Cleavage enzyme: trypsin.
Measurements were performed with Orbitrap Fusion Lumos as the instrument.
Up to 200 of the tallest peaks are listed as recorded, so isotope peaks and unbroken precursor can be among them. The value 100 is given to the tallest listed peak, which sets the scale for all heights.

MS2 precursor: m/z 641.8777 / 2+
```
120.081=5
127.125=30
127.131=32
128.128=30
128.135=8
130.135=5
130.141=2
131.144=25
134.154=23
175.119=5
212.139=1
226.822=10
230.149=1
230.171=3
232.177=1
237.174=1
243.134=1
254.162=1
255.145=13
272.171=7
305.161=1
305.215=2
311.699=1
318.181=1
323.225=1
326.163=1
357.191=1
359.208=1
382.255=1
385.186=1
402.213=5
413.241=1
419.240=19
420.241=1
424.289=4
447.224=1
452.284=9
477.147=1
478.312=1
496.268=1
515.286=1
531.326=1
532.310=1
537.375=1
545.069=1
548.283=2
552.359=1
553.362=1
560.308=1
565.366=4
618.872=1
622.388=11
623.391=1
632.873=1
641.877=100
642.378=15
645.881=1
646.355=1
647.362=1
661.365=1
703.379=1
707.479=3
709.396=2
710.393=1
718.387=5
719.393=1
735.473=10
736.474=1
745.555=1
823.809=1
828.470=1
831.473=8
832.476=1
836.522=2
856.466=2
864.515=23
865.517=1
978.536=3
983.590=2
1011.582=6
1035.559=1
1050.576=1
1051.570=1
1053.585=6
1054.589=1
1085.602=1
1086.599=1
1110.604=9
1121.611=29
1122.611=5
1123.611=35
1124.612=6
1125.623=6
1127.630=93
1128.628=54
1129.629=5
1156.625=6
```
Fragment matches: 175.12: y1 +R, 272.17: y2 +P, 419.24: y3 +F, 548.28: y4 +E, 661.37: y5 +L, 718.39: y6 +G, 831.47: y7 +L, 452.28: b1 +[TMTpro]-F, 565.37: b2 +L, 622.39: b3 +G, 735.47: b4 +L, 864.52: b5 +E, 1011.58: b6 +F, 254.16: y2-H2O, 255.15: y2-NH3, 402.21: y3-NH3, 424.29: a1, 537.38: a2, 707.48: a4, 836.52: a5, 983.59: a6, 632.87: prec-H2O 2+, 641.88: prec 2+, 413.24: internal LGLE, 447.22: internal GLEF, 120.08: imm. F, 305.22: whole tag, 127.13: reporter ion, 127.13: reporter ion, 128.13: reporter ion, 128.14: reporter ion, 130.14: reporter ion, 130.14: reporter ion, 131.14: reporter ion, 134.15: reporter ion, 420.24: y3 13C, 623.39: b3 13C, 642.38: prec 2+ 13C, 719.39: y6 13C, 736.47: b4 13C, 832.48: y7 13C, 865.52: b5 13C
Peptide call: [TMTpro]-FLGLEFPR, 0.99
Formula: C56[13C]7H96N12[15N]2O14 | Error: +0.2 ppm | Explained intensity: 58% | Bonds covered: 7 of 7 | Measured neutral mass: 1281.741 Da | Order not shown by the fragments: none